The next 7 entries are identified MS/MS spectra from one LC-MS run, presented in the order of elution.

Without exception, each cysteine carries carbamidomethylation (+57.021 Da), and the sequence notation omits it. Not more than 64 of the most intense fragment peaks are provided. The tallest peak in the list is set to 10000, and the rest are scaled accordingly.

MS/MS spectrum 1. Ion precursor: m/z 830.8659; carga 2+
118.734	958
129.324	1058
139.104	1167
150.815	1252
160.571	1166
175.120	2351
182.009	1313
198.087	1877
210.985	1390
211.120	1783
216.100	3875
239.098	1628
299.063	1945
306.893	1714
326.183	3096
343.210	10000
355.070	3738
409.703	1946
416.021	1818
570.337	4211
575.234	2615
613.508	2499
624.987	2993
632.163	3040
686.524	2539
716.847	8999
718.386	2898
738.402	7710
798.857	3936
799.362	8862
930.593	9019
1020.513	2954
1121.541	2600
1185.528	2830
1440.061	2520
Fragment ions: 175.120 [y1], 198.087 [b3-H2O], 216.100 [b3], 326.183 [y3-NH3], 343.210 [y3], 570.337 [y6], 798.857 [prec-CH4SO^2+], 1121.541 [y11-CH4SO], 1185.528 [y11]
Call: GGTMETDDHM(+15.99)GGIPAR (0.90)
Calculated monoisotopic mass: 1659.6981 Da | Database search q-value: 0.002 | Precursor neutral mass: 1659.717 Da

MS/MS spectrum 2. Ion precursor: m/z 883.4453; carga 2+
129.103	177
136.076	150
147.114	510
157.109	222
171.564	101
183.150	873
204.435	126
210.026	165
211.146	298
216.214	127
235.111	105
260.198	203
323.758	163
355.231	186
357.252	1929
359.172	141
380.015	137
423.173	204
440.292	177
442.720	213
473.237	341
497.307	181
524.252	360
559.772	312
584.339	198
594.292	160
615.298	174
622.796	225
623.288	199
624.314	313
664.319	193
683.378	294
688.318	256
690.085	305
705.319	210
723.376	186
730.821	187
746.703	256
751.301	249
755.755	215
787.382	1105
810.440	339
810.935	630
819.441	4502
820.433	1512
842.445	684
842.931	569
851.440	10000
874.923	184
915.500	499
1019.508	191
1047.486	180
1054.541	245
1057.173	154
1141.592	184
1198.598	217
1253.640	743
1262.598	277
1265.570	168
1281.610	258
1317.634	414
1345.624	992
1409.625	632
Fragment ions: 129.103 [y1-H2O], 136.076 [imm. Y], 147.114 [y1], 260.198 [y2], 357.252 [y3], 440.292 [y4-CH4SO], 442.720 [b8^2+], 524.252 [b9^2+], 559.772 [b10^2+], 622.796 [b12-H2O^2+], 623.288 [b12-NH3^2+], 624.314 [b6-CH4SO], 688.318 [b6], 705.319 [b13^2+], 787.382 [b7], 820.433 [b8-CH4SO], 851.440 [prec-CH4SO^2+], 874.923 [prec-NH3^2+], 915.500 [y9-CH4SO], 1054.541 [b10-CH4SO], 1198.598 [b12-CH4SO], 1262.598 [b12], 1345.624 [b13-CH4SO], 1409.625 [b13]
Call: RPM(+15.99)ASEVPYASGM(+15.99)PIK (0.99)
Calculated monoisotopic mass: 1764.8539 Da | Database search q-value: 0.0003 | Precursor neutral mass: 1764.876 Da

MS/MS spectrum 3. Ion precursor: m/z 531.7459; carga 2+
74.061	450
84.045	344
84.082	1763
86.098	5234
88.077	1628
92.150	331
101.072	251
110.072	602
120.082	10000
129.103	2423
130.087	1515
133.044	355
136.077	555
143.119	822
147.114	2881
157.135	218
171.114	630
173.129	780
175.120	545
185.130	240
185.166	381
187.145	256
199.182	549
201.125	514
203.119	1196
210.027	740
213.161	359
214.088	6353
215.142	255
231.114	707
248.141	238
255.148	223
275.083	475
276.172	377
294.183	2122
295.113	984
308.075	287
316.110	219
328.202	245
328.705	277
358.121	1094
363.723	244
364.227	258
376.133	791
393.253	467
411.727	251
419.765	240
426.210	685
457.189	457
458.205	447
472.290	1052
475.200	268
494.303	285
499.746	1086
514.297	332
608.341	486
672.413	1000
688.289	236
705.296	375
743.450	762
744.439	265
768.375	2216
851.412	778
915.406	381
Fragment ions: 74.061 [imm. T], 84.082 [imm. K-NH3], 120.082 [imm. F], 129.103 [y1-H2O], 130.087 [y1-NH3], 133.044 [imm. C(cam)], 147.114 [y1], 231.114 [b2-CH4SO], 276.172 [y2-H2O], 294.183 [y2], 295.113 [b2], 358.121 [internal CNT-H2O], 376.133 [internal CNT], 393.253 [y3], 426.210 [y7-CH4SO^2+], 458.205 [y7^2+], 475.200 [internal CNTV], 494.303 [y4], 499.746 [prec-CH4SO^2+], 608.341 [y5], 768.375 [y6], 851.412 [y7-CH4SO], 915.406 [y7]
Call: FM(+15.99)CNTVFK (0.99)
Calculated monoisotopic mass: 1061.4674 Da | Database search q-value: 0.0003 | Precursor neutral mass: 1061.477 Da

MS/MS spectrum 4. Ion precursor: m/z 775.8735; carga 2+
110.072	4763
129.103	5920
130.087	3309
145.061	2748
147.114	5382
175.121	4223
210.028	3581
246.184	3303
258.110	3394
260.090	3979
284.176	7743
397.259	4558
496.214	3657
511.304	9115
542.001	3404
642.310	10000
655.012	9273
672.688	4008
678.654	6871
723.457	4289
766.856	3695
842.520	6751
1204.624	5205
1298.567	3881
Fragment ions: 110.072 [imm. H], 129.103 [y1-H2O], 130.087 [y1-NH3], 145.061 [b2], 147.114 [y1], 260.090 [b3], 284.176 [y2], 397.259 [y3], 511.304 [y4], 723.457 [y6], 1204.624 [y11]
Call: SGDSGGGM(+15.99)YVINLHK (0.99)
Calculated monoisotopic mass: 1549.7195 Da | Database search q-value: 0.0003 | Precursor neutral mass: 1549.732 Da

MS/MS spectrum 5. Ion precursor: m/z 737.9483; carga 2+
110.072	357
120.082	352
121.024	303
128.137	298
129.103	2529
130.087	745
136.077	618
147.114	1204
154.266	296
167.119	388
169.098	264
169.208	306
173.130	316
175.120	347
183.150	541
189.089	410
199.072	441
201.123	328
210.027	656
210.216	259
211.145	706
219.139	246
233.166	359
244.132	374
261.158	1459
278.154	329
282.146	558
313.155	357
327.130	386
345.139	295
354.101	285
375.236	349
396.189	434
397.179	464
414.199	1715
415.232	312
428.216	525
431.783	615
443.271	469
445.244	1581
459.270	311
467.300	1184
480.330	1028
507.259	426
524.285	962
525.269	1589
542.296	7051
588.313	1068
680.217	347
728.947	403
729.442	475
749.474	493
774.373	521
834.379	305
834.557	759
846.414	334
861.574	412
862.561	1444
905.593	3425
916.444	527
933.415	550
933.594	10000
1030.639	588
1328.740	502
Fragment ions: 129.103 [y1-H2O], 130.087 [y1-NH3], 147.114 [y1], 169.098 [internal PA], 183.150 [a2], 211.145 [b2], 244.132 [y2-NH3], 261.158 [y2], 282.146 [internal PPS], 375.236 [b7^2+], 396.189 [internal PPSN], 428.216 [y4-NH3], 431.783 [b8^2+], 445.244 [y4], 467.300 [b9^2+], 480.330 [b4], 524.285 [y5-H2O], 525.269 [y5-NH3], 542.296 [y5], 728.947 [prec-H2O^2+], 729.442 [prec-NH3^2+], 749.474 [b7], 834.557 [a8], 862.561 [b8], 905.593 [a9], 933.594 [b9], 1030.639 [b10]
Call: PIIRPATLAPPSNK (0.90)
Calculated monoisotopic mass: 1473.8667 Da | Precursor neutral mass: 1473.882 Da

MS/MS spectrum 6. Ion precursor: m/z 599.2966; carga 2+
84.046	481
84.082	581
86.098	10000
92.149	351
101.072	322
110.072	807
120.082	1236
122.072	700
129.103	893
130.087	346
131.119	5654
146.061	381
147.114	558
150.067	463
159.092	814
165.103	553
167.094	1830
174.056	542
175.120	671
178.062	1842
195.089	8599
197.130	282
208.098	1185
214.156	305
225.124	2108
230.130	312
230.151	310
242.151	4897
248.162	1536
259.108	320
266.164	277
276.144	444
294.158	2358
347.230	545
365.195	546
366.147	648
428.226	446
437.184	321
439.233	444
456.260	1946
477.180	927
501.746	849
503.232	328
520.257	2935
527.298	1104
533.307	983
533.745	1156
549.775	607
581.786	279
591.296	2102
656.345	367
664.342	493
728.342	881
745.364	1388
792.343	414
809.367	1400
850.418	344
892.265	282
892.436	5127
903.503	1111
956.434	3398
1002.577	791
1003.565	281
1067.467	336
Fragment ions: 84.046 [imm. Q-NH3], 86.098 [imm. L/I], 101.072 [imm. Q], 120.082 [imm. F], 175.120 [y1], 214.156 [a3], 242.151 [b3], 437.184 [y3], 533.745 [y9-H2O^2+], 792.343 [y6-NH3], 809.367 [y6], 892.436 [y7-CH4SO], 956.434 [y7], 1067.467 [y9-NH3]
Call: LAGFLMQM(+15.99)DR (0.85) or something unlisted (0.15)
Calculated monoisotopic mass: 1196.5682 Da | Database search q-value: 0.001 | Precursor neutral mass: 1196.579 Da

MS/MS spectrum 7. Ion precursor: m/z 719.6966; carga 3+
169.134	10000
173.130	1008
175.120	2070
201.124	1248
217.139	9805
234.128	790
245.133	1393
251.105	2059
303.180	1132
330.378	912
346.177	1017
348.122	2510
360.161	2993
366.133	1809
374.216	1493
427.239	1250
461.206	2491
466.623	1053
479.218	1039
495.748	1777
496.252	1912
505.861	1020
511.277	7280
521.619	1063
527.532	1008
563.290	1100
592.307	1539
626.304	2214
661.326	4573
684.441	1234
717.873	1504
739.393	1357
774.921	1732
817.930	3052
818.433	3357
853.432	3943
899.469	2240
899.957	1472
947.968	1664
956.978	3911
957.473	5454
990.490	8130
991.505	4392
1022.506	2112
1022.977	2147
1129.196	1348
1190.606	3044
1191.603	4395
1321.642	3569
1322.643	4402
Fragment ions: 173.130 [internal SL-CO], 175.120 [y1], 201.124 [internal SL], 217.139 [a2], 245.133 [b2], 251.105 [internal YS], 303.180 [y2], 348.122 [internal DYS-H2O], 360.161 [b3], 366.133 [internal DYS], 374.216 [y3], 479.218 [internal DYSL], 495.748 [y8^2+], 496.252 [y8^2+ isotope], 511.277 [y4], 626.304 [y5], 661.326 [y11^2+], 717.873 [y12^2+], 739.393 [y6], 817.930 [y14^2+], 818.433 [y14^2+ isotope], 853.432 [y7], 899.469 [y15^2+], 947.968 [y16-H2O^2+], 956.978 [y16^2+], 957.473 [y16^2+ isotope], 990.490 [y8], 1022.506 [y17^2+], 1190.606 [y10], 1191.603 [y10 isotope], 1321.642 [y11], 1322.643 [y11 isotope]
Call: IMDYSLLMSIHNIDHAQR (0.99)
Calculated monoisotopic mass: 2156.0507 Da | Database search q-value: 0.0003 | Precursor neutral mass: 2156.068 Da

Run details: The protein sample was treated with trypsin for digestion. Measured on Q Exactive.